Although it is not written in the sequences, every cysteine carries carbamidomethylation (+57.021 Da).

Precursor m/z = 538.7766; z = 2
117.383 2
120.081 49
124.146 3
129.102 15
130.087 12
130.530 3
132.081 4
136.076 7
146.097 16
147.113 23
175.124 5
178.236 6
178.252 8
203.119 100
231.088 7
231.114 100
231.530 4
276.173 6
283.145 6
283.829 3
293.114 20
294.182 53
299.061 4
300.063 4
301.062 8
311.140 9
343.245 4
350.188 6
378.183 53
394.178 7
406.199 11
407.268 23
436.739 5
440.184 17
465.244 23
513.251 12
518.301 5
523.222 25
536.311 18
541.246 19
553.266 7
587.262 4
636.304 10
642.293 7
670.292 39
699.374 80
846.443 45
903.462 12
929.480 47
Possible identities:
- [Delta:H(2)C(2)]-FGFYEIFK - 85%
Monoisotopic mass: 1075.5379 Da; Mass error: +0.7 ppm; Explained intensity: 80%; Bond coverage: 7 of 7; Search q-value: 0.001; Residues the ladder does not order: none
Matched peaks:
117.383 2 ?
120.081 49 Imm-F
124.146 3 ?
129.102 15 y1-H2O
130.087 12 y1-NH3
130.530 3 ?
132.081 4 ?
136.076 7 Imm-Y
146.097 16 a1
147.113 23 y1
175.124 5 ?
178.236 6 ?
178.252 8 ?
203.119 100 a2
231.088 7 ?
231.114 100 b2
231.530 4 ?
276.173 6 y2-H2O
283.145 6 int(FY-CO)
283.829 3 ?
293.114 20 int(YE)
294.182 53 y2
299.061 4 ?
300.063 4 ?
301.062 8 ?
311.140 9 int(FY)
343.245 4 ?
350.188 6 y5(2+)
378.183 53 b3
394.178 7 ?
406.199 11 int(YEI)
407.268 23 y3
436.739 5 ?
440.184 17 int(FYE)
465.244 23 ?
513.251 12 a4
518.301 5 y4-H2O
523.222 25 ?
536.311 18 y4
541.246 19 b4
553.266 7 int(FYEI)
587.262 4 ?
636.304 10 ?
642.293 7 a5
670.292 39 b5
699.374 80 y5
846.443 45 y6
903.462 12 y7
929.480 47 ?

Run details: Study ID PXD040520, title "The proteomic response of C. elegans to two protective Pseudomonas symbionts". The biological source of the sample is Caenorhabditis elegans. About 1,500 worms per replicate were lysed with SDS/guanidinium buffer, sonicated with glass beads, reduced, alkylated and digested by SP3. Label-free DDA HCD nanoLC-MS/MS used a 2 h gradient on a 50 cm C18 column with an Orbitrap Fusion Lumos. Sample conditions: material: whole body; genotype: wild type; treatment: Escherichia coli OP50 (control); time: 12 h post L4 (young adult); medium: peptone-free medium plates. The sample was digested using trypsin. Fragmentation: HCD; instrument: Orbitrap Fusion Lumos.